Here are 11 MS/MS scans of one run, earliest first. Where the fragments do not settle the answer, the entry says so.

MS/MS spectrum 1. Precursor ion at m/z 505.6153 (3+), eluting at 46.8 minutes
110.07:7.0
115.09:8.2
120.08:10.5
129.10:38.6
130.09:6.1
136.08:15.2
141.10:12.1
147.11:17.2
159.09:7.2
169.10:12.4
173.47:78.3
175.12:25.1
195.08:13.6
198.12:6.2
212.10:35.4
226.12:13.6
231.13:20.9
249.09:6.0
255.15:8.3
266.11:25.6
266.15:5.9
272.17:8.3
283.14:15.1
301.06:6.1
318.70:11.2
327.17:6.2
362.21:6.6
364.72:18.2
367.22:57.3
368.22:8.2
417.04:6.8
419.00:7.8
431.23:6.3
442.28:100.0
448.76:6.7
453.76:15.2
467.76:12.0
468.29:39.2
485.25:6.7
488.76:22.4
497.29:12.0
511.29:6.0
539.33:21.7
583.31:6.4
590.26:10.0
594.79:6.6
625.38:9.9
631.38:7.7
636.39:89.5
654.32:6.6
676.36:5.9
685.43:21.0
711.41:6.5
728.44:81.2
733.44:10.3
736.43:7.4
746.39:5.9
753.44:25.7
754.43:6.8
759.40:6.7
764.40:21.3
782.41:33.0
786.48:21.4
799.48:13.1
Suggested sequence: KPPTSPSSPPAPVPR, probability 99%
Mods: none | Cleavages seen: 7 of 14
Assigned peaks:
110.07:7.0 ?
115.09:8.2 ?
120.08:10.5 ?
129.10:38.6 ?
130.09:6.1 ?
136.08:15.2 ?
141.10:12.1 ?
147.11:17.2 ?
159.09:7.2 ?
169.10:12.4 ?
173.47:78.3 ?
175.12:25.1 y1
195.08:13.6 ?
198.12:6.2 ?
212.10:35.4 ?
226.12:13.6 ?
231.13:20.9 ?
249.09:6.0 ?
255.15:8.3 y2-NH3
266.11:25.6 ?
266.15:5.9 ?
272.17:8.3 y2
283.14:15.1 ?
301.06:6.1 ?
318.70:11.2 y6^2+
327.17:6.2 ?
362.21:6.6 ?
364.72:18.2 ?
367.22:57.3 y7^2+
368.22:8.2 ?
417.04:6.8 ?
419.00:7.8 ?
431.23:6.3 b9-H2O^2+
442.28:100.0 ?
448.76:6.7 ?
453.76:15.2 ?
467.76:12.0 ?
468.29:39.2 y4
485.25:6.7 ?
488.76:22.4 b10^2+
497.29:12.0 ?
511.29:6.0 b5
539.33:21.7 y5
583.31:6.4 ?
590.26:10.0 ?
594.79:6.6 ?
625.38:9.9 ?
631.38:7.7 ?
636.39:89.5 y6
654.32:6.6 ?
676.36:5.9 ?
685.43:21.0 ?
711.41:6.5 ?
728.44:81.2 ?
733.44:10.3 y7
736.43:7.4 ?
746.39:5.9 ?
753.44:25.7 ?
754.43:6.8 ?
759.40:6.7 ?
764.40:21.3 b8-H2O
782.41:33.0 b8
786.48:21.4 ?
799.48:13.1 ?
Another precursor seems to contribute: NPAPGVLTNK, 2+, precursor 505.79. Ions: y1 147.11, b2 212.10, b3 283.14, y3 362.21, y7 728.44, y8 799.48

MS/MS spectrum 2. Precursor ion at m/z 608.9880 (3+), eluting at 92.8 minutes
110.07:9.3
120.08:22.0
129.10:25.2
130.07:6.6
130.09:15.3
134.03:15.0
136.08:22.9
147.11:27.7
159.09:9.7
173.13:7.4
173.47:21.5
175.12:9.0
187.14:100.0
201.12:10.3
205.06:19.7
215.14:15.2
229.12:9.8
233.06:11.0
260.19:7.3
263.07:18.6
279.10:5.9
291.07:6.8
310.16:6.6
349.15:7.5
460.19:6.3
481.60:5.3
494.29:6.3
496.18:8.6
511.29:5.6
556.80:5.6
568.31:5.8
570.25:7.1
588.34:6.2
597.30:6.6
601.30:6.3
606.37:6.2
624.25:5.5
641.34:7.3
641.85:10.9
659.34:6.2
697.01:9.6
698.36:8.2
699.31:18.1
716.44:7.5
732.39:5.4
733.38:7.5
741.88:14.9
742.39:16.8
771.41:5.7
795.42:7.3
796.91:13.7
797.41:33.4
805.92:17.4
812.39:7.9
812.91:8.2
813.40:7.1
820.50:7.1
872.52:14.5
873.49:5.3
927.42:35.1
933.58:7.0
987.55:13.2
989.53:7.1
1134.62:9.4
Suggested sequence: TIQSNFFDGVKQEAIK, probability 99%
Mods: none | Cleavages seen: 11 of 15
Assigned peaks:
110.07:9.3 ?
120.08:22.0 Imm-F
129.10:25.2 y1-H2O
130.07:6.6 ?
130.09:15.3 y1-NH3
134.03:15.0 ?
136.08:22.9 ?
147.11:27.7 y1
159.09:9.7 ?
173.13:7.4 ?
173.47:21.5 ?
175.12:9.0 ?
187.14:100.0 a2
201.12:10.3 ?
205.06:19.7 ?
215.14:15.2 b2
229.12:9.8 ?
233.06:11.0 ?
260.19:7.3 y2
263.07:18.6 ?
279.10:5.9 ?
291.07:6.8 ?
310.16:6.6 ?
349.15:7.5 int SNF
460.19:6.3 ?
481.60:5.3 ?
494.29:6.3 ?
496.18:8.6 ?
511.29:5.6 ?
556.80:5.6 ?
568.31:5.8 ?
570.25:7.1 ?
588.34:6.2 y5
597.30:6.6 ?
601.30:6.3 ?
606.37:6.2 ?
624.25:5.5 ?
641.34:7.3 y11^2+
641.85:10.9 y11^2+ isotope
659.34:6.2 ?
697.01:9.6 ?
698.36:8.2 y12^2+
699.31:18.1 ?
716.44:7.5 y6
732.39:5.4 ?
733.38:7.5 y13-NH3^2+
741.88:14.9 y13^2+
742.39:16.8 y13^2+ isotope
771.41:5.7 ?
795.42:7.3 ?
796.91:13.7 y14-H2O^2+
797.41:33.4 y14-NH3^2+
805.92:17.4 y14^2+
812.39:7.9 ?
812.91:8.2 ?
813.40:7.1 ?
820.50:7.1 ?
872.52:14.5 y8
873.49:5.3 ?
927.42:35.1 ?
933.58:7.0 ?
987.55:13.2 y9
989.53:7.1 ?
1134.62:9.4 y10

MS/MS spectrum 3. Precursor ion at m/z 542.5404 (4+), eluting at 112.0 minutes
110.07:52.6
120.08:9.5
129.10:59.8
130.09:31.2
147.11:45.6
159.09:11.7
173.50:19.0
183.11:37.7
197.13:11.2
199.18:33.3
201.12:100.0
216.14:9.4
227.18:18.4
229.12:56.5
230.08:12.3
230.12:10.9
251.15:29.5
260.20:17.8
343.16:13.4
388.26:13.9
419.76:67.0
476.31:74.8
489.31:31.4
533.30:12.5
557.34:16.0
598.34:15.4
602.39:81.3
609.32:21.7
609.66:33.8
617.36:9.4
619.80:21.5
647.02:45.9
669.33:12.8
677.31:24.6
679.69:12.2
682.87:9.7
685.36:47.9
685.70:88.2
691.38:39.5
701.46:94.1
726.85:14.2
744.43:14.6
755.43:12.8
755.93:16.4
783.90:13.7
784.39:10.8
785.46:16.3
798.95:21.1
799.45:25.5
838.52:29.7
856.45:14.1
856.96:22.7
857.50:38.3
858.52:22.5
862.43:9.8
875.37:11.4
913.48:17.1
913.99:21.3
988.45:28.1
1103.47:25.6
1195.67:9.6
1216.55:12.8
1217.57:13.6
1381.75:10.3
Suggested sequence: LDLNDSKWEDIHVITGALK, probability 99%
Mods: none | Cleavages seen: 16 of 18
Assigned peaks:
110.07:52.6 Imm-H
120.08:9.5 ?
129.10:59.8 y1-H2O
130.09:31.2 y1-NH3
147.11:45.6 y1
159.09:11.7 Imm-W
173.50:19.0 ?
183.11:37.7 ?
197.13:11.2 ?
199.18:33.3 ?
201.12:100.0 a2
216.14:9.4 int SK
227.18:18.4 ?
229.12:56.5 b2
230.08:12.3 int ND
230.12:10.9 ?
251.15:29.5 int IH
260.20:17.8 y2
343.16:13.4 int DLN
388.26:13.9 y4
419.76:67.0 y8^2+
476.31:74.8 y9^2+
489.31:31.4 y5
533.30:12.5 ?
557.34:16.0 ?
598.34:15.4 y11^2+
602.39:81.3 y6
609.32:21.7 y16^3+
609.66:33.8 y16^3+ isotope
617.36:9.4 ?
619.80:21.5 ?
647.02:45.9 y17^3+
669.33:12.8 ?
677.31:24.6 ?
679.69:12.2 ?
682.87:9.7 y12-NH3^2+
685.36:47.9 y18^3+
685.70:88.2 y18^3+ isotope
691.38:39.5 y12^2+
701.46:94.1 y7
726.85:14.2 ?
744.43:14.6 ?
755.43:12.8 y13^2+
755.93:16.4 y13^2+ isotope
783.90:13.7 ?
784.39:10.8 ?
785.46:16.3 ?
798.95:21.1 y14^2+
799.45:25.5 y14^2+ isotope
838.52:29.7 y8
856.45:14.1 y15^2+
856.96:22.7 y15^2+ isotope
857.50:38.3 ?
858.52:22.5 ?
862.43:9.8 ?
875.37:11.4 ?
913.48:17.1 y16^2+
913.99:21.3 y16^2+ isotope
988.45:28.1 ?
1103.47:25.6 ?
1195.67:9.6 y11
1216.55:12.8 b10
1217.57:13.6 b10 isotope
1381.75:10.3 y12

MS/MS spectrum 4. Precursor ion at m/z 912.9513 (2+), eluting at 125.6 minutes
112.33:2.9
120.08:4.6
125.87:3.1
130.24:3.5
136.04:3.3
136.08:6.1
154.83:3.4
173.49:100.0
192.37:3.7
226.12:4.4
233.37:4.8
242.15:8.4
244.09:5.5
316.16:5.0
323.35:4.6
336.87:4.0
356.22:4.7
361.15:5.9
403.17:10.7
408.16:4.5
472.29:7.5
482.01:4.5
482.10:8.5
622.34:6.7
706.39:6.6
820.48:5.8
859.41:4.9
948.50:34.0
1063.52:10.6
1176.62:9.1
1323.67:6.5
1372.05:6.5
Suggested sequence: LQC[+58.0055]VFLDPASAGIGYGR, probability 90%
Mods: carboxymethylation on C3 | Cleavages seen: 7 of 16
Assigned peaks:
112.33:2.9 ?
120.08:4.6 Imm-F
125.87:3.1 ?
130.24:3.5 ?
136.04:3.3 ?
136.08:6.1 Imm-Y
154.83:3.4 ?
173.49:100.0 ?
192.37:3.7 ?
226.12:4.4 ?
233.37:4.8 ?
242.15:8.4 b2
244.09:5.5 ?
316.16:5.0 ?
323.35:4.6 ?
336.87:4.0 ?
356.22:4.7 ?
361.15:5.9 ?
403.17:10.7 b3
408.16:4.5 int C[+58.0055]VF
472.29:7.5 ?
482.01:4.5 ?
482.10:8.5 ?
622.34:6.7 y6
706.39:6.6 ?
820.48:5.8 ?
859.41:4.9 b7-H2O
948.50:34.0 y10
1063.52:10.6 y11
1176.62:9.1 y12
1323.67:6.5 y13
1372.05:6.5 ?

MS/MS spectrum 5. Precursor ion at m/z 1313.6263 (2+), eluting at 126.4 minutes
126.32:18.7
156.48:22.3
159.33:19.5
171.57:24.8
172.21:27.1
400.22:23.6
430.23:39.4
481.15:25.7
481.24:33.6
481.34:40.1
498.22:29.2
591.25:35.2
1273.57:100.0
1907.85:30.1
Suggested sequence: LEGDLTGPSVGVEVPDVELEC[+58.0055]PDAK, probability 60%
Assigned peaks:
126.32:18.7 ?
156.48:22.3 ?
159.33:19.5 ?
171.57:24.8 ?
172.21:27.1 ?
400.22:23.6 ?
430.23:39.4 y4
481.15:25.7 ?
481.24:33.6 ?
481.34:40.1 ?
498.22:29.2 ?
591.25:35.2 y5
1273.57:100.0 y11
1907.85:30.1 ?

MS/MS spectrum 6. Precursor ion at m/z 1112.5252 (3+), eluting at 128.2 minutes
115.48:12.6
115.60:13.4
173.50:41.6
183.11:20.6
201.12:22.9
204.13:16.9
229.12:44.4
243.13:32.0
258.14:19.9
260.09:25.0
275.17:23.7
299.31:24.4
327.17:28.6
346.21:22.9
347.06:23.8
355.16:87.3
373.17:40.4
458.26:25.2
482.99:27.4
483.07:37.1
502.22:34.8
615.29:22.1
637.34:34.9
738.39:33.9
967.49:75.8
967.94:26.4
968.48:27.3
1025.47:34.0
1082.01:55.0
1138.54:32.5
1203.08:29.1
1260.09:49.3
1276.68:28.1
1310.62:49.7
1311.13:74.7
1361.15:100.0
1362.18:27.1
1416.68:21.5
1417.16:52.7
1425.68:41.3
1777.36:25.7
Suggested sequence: LDGSLETTNEILDSASHDC[+58.0055]PLVTQTYGAAAGK, probability 99%
Mods: carboxymethylation on C19 | Cleavages seen: 18 of 31
Assigned peaks:
115.48:12.6 ?
115.60:13.4 ?
173.50:41.6 ?
183.11:20.6 ?
201.12:22.9 a2
204.13:16.9 y2
229.12:44.4 b2
243.13:32.0 int LE
258.14:19.9 a3
260.09:25.0 int DGS
275.17:23.7 y3
299.31:24.4 ?
327.17:28.6 ?
346.21:22.9 y4
347.06:23.8 ?
355.16:87.3 b4-H2O
373.17:40.4 b4
458.26:25.2 ?
482.99:27.4 ?
483.07:37.1 ?
502.22:34.8 ?
615.29:22.1 ?
637.34:34.9 y7
738.39:33.9 y8
967.49:75.8 y10
967.94:26.4 y19^2+
968.48:27.3 ?
1025.47:34.0 y20^2+
1082.01:55.0 y21^2+
1138.54:32.5 y22^2+
1203.08:29.1 y23^2+
1260.09:49.3 y24^2+
1276.68:28.1 y13
1310.62:49.7 y25^2+
1311.13:74.7 ?
1361.15:100.0 y26^2+
1362.18:27.1 ?
1416.68:21.5 ?
1417.16:52.7 y27-NH3^2+
1425.68:41.3 y27^2+
1777.36:25.7 ?

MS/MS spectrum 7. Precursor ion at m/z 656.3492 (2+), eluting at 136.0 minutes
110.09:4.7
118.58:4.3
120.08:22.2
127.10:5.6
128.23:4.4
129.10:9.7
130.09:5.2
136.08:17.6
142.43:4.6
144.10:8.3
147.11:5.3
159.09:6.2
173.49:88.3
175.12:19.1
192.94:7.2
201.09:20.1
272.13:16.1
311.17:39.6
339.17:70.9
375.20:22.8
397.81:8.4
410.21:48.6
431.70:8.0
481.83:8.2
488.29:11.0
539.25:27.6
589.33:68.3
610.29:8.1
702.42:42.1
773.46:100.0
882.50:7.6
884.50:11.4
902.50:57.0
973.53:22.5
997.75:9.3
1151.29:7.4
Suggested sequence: [-17.0265]-QNLAEAITLAER, probability 99%
Mods: cyclisation to pyroglutamate on the N-terminus | Cleavages seen: 8 of 11
Assigned peaks:
110.09:4.7 ?
118.58:4.3 ?
120.08:22.2 ?
127.10:5.6 ?
128.23:4.4 ?
129.10:9.7 ?
130.09:5.2 ?
136.08:17.6 ?
142.43:4.6 ?
144.10:8.3 ?
147.11:5.3 ?
159.09:6.2 ?
173.49:88.3 ?
175.12:19.1 y1
192.94:7.2 ?
201.09:20.1 int AE
272.13:16.1 int AEA
311.17:39.6 a3
339.17:70.9 b3
375.20:22.8 y3
397.81:8.4 ?
410.21:48.6 b4
431.70:8.0 ?
481.83:8.2 ?
488.29:11.0 y4
539.25:27.6 b5
589.33:68.3 y5
610.29:8.1 b6
702.42:42.1 y6
773.46:100.0 y7
882.50:7.6 ?
884.50:11.4 y8-H2O
902.50:57.0 y8
973.53:22.5 y9
997.75:9.3 ?
1151.29:7.4 ?

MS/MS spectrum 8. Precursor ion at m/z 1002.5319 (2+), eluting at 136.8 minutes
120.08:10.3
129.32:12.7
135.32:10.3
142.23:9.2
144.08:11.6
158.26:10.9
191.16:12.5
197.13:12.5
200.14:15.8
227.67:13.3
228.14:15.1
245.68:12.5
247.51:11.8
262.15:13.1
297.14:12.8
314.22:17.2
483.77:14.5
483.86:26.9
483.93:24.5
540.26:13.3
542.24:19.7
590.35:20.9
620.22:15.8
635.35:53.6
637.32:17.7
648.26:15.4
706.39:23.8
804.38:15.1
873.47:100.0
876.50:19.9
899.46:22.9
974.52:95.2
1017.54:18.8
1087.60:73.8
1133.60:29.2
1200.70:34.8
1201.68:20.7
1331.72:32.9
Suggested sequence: ESLETLMLITPADSGSVLK, probability 90%
Mods: none | Cleavages seen: 6 of 18
Assigned peaks:
120.08:10.3 ?
129.32:12.7 ?
135.32:10.3 ?
142.23:9.2 ?
144.08:11.6 ?
158.26:10.9 ?
191.16:12.5 ?
197.13:12.5 ?
200.14:15.8 ?
227.67:13.3 ?
228.14:15.1 ?
245.68:12.5 ?
247.51:11.8 ?
262.15:13.1 ?
297.14:12.8 ?
314.22:17.2 ?
483.77:14.5 ?
483.86:26.9 ?
483.93:24.5 ?
540.26:13.3 ?
542.24:19.7 b5-H2O
590.35:20.9 y6
620.22:15.8 ?
635.35:53.6 ?
637.32:17.7 ?
648.26:15.4 ?
706.39:23.8 ?
804.38:15.1 b7
873.47:100.0 y9
876.50:19.9 ?
899.46:22.9 b8-H2O
974.52:95.2 y10
1017.54:18.8 ?
1087.60:73.8 y11
1133.60:29.2 ?
1200.70:34.8 y12
1201.68:20.7 ?
1331.72:32.9 y13

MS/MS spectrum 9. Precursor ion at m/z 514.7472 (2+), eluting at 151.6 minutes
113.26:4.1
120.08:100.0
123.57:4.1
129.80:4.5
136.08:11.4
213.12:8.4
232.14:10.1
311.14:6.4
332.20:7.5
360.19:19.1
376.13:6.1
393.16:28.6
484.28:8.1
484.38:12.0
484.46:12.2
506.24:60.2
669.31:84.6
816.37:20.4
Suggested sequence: DRDGPAGGAGR, probability 60%
Assigned peaks:
113.26:4.1 ?
120.08:100.0 ?
123.57:4.1 ?
129.80:4.5 ?
136.08:11.4 ?
213.12:8.4 ?
232.14:10.1 y2
311.14:6.4 ?
332.20:7.5 ?
360.19:19.1 y4
376.13:6.1 ?
393.16:28.6 ?
484.28:8.1 ?
484.38:12.0 ?
484.46:12.2 ?
506.24:60.2 parent-NH3^2+
669.31:84.6 b7
816.37:20.4 ?

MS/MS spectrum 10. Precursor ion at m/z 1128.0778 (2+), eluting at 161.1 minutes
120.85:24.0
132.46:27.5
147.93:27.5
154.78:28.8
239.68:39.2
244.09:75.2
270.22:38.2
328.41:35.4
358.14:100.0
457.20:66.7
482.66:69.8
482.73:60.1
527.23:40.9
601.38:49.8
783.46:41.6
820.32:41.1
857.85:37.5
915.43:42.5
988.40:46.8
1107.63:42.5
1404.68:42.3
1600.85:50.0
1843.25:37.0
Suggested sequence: DQNVLSPVNC[+58.0055]WNLLLNQVK, probability 60%
Assigned peaks:
120.85:24.0 ?
132.46:27.5 ?
147.93:27.5 ?
154.78:28.8 ?
239.68:39.2 ?
244.09:75.2 b2
270.22:38.2 ?
328.41:35.4 ?
358.14:100.0 b3
457.20:66.7 b4
482.66:69.8 ?
482.73:60.1 ?
527.23:40.9 ?
601.38:49.8 y5
783.46:41.6 ?
820.32:41.1 ?
857.85:37.5 ?
915.43:42.5 ?
988.40:46.8 ?
1107.63:42.5 ?
1404.68:42.3 ?
1600.85:50.0 ?
1843.25:37.0 ?

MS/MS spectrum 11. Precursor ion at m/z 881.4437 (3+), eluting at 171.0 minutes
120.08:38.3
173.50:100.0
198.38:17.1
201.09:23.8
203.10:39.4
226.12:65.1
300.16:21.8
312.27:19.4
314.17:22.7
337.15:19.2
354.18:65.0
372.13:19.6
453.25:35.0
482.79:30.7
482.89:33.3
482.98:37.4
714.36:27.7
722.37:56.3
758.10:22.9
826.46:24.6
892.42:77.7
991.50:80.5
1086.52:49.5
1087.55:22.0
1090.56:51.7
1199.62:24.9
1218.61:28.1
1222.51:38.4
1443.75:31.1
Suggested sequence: EALAQC[+58.0055]VLAEIPQQVVGYFNTYK, probability 90%
Mods: carboxymethylation on C6 | Cleavages seen: 8 of 22
Assigned peaks:
120.08:38.3 Imm-F
173.50:100.0 ?
198.38:17.1 ?
201.09:23.8 b2
203.10:39.4 ?
226.12:65.1 int PQ
300.16:21.8 ?
312.27:19.4 ?
314.17:22.7 b3
337.15:19.2 ?
354.18:65.0 int PQQ
372.13:19.6 ?
453.25:35.0 ?
482.79:30.7 ?
482.89:33.3 ?
482.98:37.4 ?
714.36:27.7 ?
722.37:56.3 y12^2+
758.10:22.9 ?
826.46:24.6 ?
892.42:77.7 y7
991.50:80.5 y8
1086.52:49.5 b10
1087.55:22.0 ?
1090.56:51.7 y9
1199.62:24.9 b11
1218.61:28.1 y10
1222.51:38.4 ?
1443.75:31.1 y12

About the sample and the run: The sample was sourced from Homo sapiens. Doxycycline-induced BirA-Rho GTPase, 50 uM biotin 16 h, RIPA lysis, streptavidin pulldown, gel stacking band, trypsin digestion, nanoLC 3 h gradient, Orbitrap Fusion HCD, Mascot search. Recorded for this sample: material: immortalized podocytes, streptavidin pulldown; treatment: BioID bait Rac1; genotype: nucleotide-free mutant. Protein digestion was performed with trypsin. Spectra were acquired on Orbitrap Fusion.